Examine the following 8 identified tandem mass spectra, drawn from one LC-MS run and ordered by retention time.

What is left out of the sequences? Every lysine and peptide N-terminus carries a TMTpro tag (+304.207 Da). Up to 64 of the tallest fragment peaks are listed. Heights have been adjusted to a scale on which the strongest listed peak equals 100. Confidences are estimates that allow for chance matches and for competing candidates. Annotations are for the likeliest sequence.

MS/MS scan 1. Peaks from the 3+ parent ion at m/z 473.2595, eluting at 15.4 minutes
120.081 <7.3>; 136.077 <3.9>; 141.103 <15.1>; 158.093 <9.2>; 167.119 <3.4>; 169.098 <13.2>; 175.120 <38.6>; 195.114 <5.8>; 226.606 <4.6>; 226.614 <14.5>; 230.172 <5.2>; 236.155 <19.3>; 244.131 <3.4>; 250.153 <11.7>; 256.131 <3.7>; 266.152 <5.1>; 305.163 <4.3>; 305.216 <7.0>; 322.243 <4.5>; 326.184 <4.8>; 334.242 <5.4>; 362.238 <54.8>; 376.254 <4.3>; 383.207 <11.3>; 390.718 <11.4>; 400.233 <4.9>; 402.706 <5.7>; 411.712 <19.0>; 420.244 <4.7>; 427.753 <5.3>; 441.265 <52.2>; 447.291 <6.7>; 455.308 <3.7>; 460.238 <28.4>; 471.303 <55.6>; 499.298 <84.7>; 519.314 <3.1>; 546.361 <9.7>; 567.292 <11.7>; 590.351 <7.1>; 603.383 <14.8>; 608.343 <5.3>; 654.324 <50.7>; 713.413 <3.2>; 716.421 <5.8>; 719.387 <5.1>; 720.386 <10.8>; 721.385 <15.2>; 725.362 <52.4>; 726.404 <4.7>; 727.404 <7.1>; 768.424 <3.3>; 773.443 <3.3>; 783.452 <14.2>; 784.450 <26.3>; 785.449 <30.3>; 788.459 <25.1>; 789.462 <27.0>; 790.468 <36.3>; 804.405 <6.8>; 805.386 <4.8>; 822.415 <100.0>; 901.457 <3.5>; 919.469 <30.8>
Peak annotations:
y1 +R	175.120
y5	567.292
y6 +S	654.324
y7 +A	725.362
y8 +P	822.415
y8^2	411.712
y9 +P	919.469
y9^2	460.238
b1 +G	362.238
b2 +H	499.298
b2^2	250.153
y1-NH3	158.093
y2-NH3	305.163
y8-H2O	804.405
y8-NH3	805.386
y8-H2O^2	402.706
y9-H2O	901.457
a1	334.242
a2	471.303
int. PA-CO	141.103
int. PP-CO	167.119
int. PA	169.098
int. PP	195.114
int. PAS	256.131
int. PPA	266.152
immonium F	120.081
intact tag	305.216
Best candidate: GHPPASGTSFR
Assignment confidence: secure, 99%
Mass error: +9.3 ppm | Cleavages seen: 7 of 10 | From protein: Isoform A of Huntingtin-associated protein 1 (Hap1, O35668-2) | Residues the ladder does not order: G7-F10

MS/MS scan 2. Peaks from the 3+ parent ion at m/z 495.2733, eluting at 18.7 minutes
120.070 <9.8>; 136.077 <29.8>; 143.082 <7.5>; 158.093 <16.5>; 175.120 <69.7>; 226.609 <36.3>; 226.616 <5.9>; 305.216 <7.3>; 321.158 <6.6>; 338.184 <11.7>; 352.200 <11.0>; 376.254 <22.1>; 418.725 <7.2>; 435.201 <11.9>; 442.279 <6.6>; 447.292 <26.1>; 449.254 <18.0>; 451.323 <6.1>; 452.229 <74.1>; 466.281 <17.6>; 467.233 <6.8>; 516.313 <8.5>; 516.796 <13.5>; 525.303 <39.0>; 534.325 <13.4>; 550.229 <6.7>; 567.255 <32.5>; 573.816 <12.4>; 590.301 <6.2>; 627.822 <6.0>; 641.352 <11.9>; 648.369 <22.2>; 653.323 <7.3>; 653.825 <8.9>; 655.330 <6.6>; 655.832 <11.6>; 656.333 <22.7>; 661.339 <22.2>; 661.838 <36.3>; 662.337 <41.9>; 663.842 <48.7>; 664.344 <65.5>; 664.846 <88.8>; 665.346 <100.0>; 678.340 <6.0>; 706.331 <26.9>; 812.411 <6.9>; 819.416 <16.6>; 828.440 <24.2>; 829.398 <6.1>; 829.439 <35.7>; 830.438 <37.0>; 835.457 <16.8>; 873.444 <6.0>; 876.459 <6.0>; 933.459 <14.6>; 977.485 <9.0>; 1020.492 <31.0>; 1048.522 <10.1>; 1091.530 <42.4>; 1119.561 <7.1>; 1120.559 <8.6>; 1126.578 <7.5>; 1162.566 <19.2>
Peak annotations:
y1 +R	175.120
y2 +Y	338.184
y3 +N	452.229
y3^2	226.616
y4 +D	567.255
y6^2 +LR	418.725
b1 +A	376.254
b2 +A	447.292
b3 +S	534.325
b4 +N	648.369
b7^2 +LRD	516.796
b8^2 +N	573.816
y1-NH3	158.093
y2-NH3	321.158
y3-NH3	435.201
y4-NH3	550.229
y5-NH3	706.331
y6-NH3	819.416
y7-NH3	933.459
y7-NH3^2	467.233
y8-NH3	1020.492
y9-NH3	1091.530
b3-H2O	516.313
immonium Y	136.077
intact tag	305.216
Best candidate: AASNLRDNYR
Assignment confidence: secure, 99%
Mass error: +7.9 ppm | Cleavages seen: 8 of 9 | From protein: Protein disulfide-isomerase A3 (Pdia3, P27773) | Residues the ladder does not order: L5-R6

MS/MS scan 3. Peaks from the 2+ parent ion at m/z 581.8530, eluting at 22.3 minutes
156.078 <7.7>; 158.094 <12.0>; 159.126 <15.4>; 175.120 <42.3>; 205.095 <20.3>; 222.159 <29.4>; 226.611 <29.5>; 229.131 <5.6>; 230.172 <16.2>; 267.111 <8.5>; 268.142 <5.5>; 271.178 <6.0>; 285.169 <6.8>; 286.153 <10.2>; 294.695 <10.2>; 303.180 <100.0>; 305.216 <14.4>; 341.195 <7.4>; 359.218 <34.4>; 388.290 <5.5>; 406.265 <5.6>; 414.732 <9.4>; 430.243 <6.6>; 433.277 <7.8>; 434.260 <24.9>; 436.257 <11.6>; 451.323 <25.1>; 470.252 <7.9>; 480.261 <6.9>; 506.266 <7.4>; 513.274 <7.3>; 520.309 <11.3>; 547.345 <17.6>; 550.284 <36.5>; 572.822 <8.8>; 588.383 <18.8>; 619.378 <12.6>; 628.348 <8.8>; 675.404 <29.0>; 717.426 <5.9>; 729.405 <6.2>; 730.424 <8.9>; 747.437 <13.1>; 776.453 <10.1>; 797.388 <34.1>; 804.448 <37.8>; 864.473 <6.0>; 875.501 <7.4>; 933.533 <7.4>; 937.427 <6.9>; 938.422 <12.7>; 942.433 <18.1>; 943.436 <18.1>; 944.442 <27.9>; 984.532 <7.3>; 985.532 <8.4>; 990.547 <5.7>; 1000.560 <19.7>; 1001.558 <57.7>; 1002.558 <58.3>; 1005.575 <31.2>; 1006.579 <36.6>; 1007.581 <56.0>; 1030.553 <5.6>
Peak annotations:
y1 +R	175.120
y6	730.424
b1 +Q	433.277
b2 +S	520.309
b3 +V	619.378
b4 +Q	747.437
b5 +Q	875.501
y1-NH3	158.094
y2-NH3	271.178
intact tag	305.216
Best candidate: QSVQQLR
Assignment confidence: probable, 90%
Mass error: +10.6 ppm | Cleavages seen: 6 of 6 | From protein: Tyrosine-protein kinase Fer (Fer, P70451) | Residues the ladder does not order: none

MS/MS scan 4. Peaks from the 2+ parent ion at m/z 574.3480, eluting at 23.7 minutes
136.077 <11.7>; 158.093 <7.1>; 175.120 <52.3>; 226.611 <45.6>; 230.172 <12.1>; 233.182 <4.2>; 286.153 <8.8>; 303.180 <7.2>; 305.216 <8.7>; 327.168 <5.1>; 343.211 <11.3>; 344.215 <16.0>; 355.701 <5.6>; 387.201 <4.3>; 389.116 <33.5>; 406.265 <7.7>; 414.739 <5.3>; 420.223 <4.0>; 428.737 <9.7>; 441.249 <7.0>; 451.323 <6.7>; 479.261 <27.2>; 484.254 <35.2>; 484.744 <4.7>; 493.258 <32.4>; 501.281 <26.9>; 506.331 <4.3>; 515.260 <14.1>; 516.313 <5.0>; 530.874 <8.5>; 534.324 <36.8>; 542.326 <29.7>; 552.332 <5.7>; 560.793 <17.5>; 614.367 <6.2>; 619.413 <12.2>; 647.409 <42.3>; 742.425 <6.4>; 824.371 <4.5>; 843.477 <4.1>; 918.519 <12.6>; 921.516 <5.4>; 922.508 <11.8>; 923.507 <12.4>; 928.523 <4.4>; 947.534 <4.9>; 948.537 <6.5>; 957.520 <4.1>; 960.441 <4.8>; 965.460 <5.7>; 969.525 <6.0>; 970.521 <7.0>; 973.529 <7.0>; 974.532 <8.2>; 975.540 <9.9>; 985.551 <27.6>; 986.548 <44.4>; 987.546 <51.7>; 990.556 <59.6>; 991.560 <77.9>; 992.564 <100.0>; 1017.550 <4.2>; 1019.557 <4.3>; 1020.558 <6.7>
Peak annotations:
y1 +R	175.120
y2 +Q	303.180
y4 +PT	501.281
y5 +I	614.367
y6 +Q	742.425
b1 +T	406.265
b2 +Q	534.324
b3 +I	647.409
y1-NH3	158.093
y2-NH3	286.153
y3-NH3	387.201
y4-NH3	484.254
b2-H2O	516.313
a2	506.331
a3	619.413
int. PTQ	327.168
intact tag	305.216
Best candidate: TQIPTQR
Assignment confidence: secure, 99%
Mass error: +11.6 ppm | Cleavages seen: 5 of 6 | From protein: Proteasome subunit alpha type-1 (Psma1, Q9R1P4) | Residues the ladder does not order: P4-T5

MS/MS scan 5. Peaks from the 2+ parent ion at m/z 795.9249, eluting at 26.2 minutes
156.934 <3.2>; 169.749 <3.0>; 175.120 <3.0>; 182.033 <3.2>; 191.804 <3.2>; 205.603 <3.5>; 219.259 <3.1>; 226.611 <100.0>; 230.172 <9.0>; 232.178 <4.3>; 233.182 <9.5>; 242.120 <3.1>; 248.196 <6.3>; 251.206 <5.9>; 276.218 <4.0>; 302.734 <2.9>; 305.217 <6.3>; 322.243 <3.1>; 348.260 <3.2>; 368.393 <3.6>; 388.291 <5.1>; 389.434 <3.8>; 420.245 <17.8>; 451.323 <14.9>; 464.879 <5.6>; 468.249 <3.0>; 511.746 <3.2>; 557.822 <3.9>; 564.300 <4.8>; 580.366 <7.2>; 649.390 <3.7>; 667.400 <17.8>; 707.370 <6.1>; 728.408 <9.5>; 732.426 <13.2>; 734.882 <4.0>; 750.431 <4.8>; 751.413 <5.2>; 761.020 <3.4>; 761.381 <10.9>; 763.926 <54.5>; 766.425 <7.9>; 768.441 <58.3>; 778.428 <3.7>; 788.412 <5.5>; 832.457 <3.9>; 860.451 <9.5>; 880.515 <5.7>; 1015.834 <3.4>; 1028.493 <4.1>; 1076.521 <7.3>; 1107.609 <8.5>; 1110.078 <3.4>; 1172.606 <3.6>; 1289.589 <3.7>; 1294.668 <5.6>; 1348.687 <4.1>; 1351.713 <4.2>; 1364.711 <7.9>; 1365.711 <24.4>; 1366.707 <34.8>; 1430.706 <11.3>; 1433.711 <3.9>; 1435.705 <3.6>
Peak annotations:
y1 +K	451.323
y2 +E	580.366
y3 +S	667.400
y5 +NV	880.515
b1 +D	420.245
b3 +SG	564.300
y3-H2O	649.390
y8-CH4SO	1107.609
b5-CH4SO	761.381
b6-CH4SO	860.451
b8-CH4SO	1076.521
p-CH4SO^2	763.926
intact tag	305.217
Best candidate: DSGM(+15.99)NVSEK
Assignment confidence: probable, 90%
Mass error: +8.6 ppm | Cleavages seen: 6 of 8 | From protein: Prickle-like protein 2 (Prickle2, Q80Y24) | Residues the ladder does not order: S2-G3, N5-V6

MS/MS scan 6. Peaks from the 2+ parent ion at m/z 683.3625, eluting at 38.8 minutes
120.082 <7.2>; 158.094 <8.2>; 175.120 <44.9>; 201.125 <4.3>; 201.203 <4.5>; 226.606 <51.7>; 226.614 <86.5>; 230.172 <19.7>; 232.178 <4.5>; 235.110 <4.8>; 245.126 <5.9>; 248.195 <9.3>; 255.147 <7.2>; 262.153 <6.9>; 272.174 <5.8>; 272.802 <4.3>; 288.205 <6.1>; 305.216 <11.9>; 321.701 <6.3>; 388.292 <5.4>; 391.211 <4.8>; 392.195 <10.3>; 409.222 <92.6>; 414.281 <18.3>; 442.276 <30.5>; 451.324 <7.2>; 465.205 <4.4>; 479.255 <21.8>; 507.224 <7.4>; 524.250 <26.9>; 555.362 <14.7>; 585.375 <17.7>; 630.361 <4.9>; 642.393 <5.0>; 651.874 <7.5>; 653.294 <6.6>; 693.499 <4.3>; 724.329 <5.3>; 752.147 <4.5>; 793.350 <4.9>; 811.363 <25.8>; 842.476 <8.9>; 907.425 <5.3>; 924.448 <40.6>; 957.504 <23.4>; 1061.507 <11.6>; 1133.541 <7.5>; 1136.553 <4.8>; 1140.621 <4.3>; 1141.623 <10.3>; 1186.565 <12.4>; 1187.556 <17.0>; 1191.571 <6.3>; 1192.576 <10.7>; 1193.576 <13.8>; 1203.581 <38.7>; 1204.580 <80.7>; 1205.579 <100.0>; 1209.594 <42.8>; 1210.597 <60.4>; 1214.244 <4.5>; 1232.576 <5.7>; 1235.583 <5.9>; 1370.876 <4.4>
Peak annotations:
y1 +R	175.120
y2 +S	262.153
y3 +F	409.222
y4 +D	524.250
y5 +E	653.294
y6 +A	724.329
y7 +S	811.363
y8 +L	924.448
b1 +H	442.276
b2 +L	555.362
b3 +S	642.393
b5 +AE	842.476
b6 +D	957.504
b6^2	479.255
y1-NH3	158.094
y2-NH3	245.126
y3-H2O	391.211
y3-NH3	392.195
y4-NH3	507.224
y7-H2O	793.350
y8-NH3	907.425
a1	414.281
immonium F	120.082
intact tag	305.216
Best candidate: HLSAEDFSR
Assignment confidence: secure, 99%
Mass error: +7.0 ppm | Cleavages seen: 8 of 8 | From protein: Dematin (Dmtn, Q9WV69) | Residues the ladder does not order: none

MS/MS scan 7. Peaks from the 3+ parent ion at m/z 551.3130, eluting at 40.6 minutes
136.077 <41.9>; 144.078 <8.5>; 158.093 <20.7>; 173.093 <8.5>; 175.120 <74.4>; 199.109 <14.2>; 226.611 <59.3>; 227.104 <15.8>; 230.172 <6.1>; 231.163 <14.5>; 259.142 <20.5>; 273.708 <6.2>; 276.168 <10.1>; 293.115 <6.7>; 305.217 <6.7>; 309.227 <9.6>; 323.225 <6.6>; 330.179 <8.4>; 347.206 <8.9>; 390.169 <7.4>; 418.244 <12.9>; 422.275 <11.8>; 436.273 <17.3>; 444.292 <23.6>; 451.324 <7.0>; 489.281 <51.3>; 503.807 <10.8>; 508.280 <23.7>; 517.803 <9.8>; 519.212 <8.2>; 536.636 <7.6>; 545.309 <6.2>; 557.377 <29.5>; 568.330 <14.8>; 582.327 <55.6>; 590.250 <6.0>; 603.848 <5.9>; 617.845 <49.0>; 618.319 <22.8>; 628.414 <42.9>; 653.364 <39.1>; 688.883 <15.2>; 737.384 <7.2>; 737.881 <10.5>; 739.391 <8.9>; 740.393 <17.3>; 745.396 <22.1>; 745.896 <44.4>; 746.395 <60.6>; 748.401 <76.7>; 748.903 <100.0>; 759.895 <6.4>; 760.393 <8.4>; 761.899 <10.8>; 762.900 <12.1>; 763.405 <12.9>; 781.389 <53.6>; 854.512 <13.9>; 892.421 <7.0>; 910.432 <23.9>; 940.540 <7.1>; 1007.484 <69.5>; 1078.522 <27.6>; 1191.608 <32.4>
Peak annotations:
y1 +R	175.120
y2 +T	276.168
y3 +A	347.206
y4 +A	418.244
y5 +A	489.281
y6 +E	618.319
y7 +Y	781.389
y8 +E	910.432
y9 +P	1007.484
y10 +A	1078.522
y11 +L	1191.608
b1^2 +R	231.163
b3^2 +LA	323.225
b5^2 +PE	436.273
b6^2 +Y	517.803
b7^2 +E	582.327
b8^2 +A	617.845
b9^2 +A	653.364
b10^2 +A	688.883
y1-NH3	158.093
y2-NH3	259.142
y3-NH3	330.179
y8-H2O	892.421
b2-NH3	557.377
b3-NH3	628.414
b5-NH3	854.512
p-H2O^3	545.309
int. AT	173.093
int. PE-CO	199.109
int. PE	227.104
int. EY	293.115
int. PEY	390.169
int. PEYE	519.212
int. PEYEA	590.250
immonium Y	136.077
intact tag	305.217
Best candidate: RLAPEYEAAATR
Assignment confidence: secure, 99%
Mass error: +9.5 ppm | Cleavages seen: 11 of 11 | From protein: Protein disulfide-isomerase A3 (Pdia3, P27773) | Residues the ladder does not order: none

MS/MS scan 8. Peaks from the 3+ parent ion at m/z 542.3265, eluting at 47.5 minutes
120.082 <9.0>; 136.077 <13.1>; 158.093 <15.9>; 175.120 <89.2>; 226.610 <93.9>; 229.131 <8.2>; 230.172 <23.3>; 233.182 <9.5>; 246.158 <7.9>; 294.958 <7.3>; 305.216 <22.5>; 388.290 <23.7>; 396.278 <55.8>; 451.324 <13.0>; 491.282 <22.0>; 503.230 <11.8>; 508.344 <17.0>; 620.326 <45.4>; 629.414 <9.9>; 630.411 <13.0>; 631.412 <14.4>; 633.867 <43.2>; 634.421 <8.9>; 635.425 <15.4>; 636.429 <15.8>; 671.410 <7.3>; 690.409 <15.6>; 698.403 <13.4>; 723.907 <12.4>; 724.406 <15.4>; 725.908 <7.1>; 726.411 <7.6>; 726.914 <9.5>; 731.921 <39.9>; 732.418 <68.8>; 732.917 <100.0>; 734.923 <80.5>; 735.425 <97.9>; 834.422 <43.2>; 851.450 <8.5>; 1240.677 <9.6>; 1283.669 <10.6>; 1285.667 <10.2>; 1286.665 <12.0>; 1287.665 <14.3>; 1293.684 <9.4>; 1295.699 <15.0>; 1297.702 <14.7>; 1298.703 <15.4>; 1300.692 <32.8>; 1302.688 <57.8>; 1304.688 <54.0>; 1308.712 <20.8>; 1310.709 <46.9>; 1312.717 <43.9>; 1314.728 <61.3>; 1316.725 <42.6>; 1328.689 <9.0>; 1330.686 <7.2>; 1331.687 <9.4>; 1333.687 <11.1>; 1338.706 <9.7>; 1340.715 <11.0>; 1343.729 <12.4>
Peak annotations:
y1 +R	175.120
y2 +A	246.158
y4^2 +KL	396.278
b2 +GE	491.282
b3 +E	620.326
b5 +VD	834.422
b6^2 +K	633.867
b7^2 +L	690.409
y1-NH3	158.093
y2-NH3	229.131
intact tag	305.216
Best candidate: GEEVDKLAR
Assignment confidence: secure, 99%
Mass error: +8.3 ppm | Cleavages seen: 6 of 8 | Residues the ladder does not order: G1-E2, V4-D5

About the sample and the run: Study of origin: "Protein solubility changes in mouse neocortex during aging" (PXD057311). Sample species: Mus musculus. Experimental condition: run type: fraction series; material: neocortex; fraction: basic pH fraction 54. Digested with trypsin. The measurements used Orbitrap Exploris 480 as the mass spectrometer and HCD for fragmentation.